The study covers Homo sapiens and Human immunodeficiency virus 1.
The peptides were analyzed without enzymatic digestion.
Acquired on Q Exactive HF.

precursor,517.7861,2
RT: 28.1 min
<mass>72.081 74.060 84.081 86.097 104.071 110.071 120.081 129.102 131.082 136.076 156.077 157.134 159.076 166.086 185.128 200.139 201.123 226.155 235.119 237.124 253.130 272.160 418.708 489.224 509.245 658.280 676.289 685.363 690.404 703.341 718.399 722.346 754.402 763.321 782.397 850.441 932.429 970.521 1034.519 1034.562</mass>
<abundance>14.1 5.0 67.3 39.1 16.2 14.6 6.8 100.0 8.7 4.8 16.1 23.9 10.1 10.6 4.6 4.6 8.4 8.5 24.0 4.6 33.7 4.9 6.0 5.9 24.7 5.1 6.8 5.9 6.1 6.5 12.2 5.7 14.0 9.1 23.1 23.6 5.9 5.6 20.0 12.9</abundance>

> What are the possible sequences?
AIKNNKEAF [0.99]

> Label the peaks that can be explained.
mz,ion
166.09,y1
237.12,y2
722.35,y6
850.44,y7
185.13,b2
157.13,a2
1034.56,p
84.08,K-NH3 immonium
86.10,L/I immonium
120.08,F immonium

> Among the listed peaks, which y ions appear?
y1, y2, y6 and y7.